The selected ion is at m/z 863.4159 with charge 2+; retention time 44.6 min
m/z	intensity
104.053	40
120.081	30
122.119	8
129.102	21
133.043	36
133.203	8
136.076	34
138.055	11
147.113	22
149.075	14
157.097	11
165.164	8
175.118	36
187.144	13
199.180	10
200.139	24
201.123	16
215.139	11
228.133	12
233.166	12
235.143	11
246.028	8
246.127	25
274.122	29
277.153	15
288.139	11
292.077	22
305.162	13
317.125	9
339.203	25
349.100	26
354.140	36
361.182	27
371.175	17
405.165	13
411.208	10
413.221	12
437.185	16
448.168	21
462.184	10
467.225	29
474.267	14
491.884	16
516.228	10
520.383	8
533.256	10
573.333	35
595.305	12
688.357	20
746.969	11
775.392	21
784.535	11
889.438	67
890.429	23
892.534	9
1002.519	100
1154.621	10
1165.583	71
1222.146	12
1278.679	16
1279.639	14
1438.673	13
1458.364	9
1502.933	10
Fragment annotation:
- 175.12: y1
- 361.18: y3
- 474.27: y4
- 573.33: y5
- 688.36: y6
- 775.39: y7
- 889.44: y8
- 1002.52: y9
- 1165.58: y10
- 1278.68: y11
- 157.10: b2
- 288.14: b3
- 448.17: b4
- 129.10: a2
- 200.14: int. LN-CO
- 228.13: int. LN
- 246.13: int. C[+57.0215]L-CO
- 274.12: int. C[+57.0215]L
- 277.15: int. LY
- 292.08: int. MC[+57.0215]
- 349.10: int. GMC[+57.0215]
- 437.19: int. C[+57.0215]LY
- 462.18: int. GMC[+57.0215]L
- 104.05: Imm-M
- 133.04: Imm-C(cam)
- 136.08: Imm-Y
Proposed sequence: VGMC[+57.0215]LYLNSDVLGER [0.99]
Mods: carbamidomethylation on C4
Molecular formula: C73H120N20O24S2
Calculated monoisotopic mass: 1724.8226 Da
Precursor error: -3.1 ppm
Share of listed intensity explained: 59%
Bonds covered: 12 of 14
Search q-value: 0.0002
Measured neutral mass: 1724.817 Da

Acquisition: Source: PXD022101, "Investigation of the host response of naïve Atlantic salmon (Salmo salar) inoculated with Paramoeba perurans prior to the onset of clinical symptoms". This one is from Salmo salar. Conditions of this sample: material: blood serum. Digested with trypsin. MS2 spectra: HCD, acquired on Q Exactive.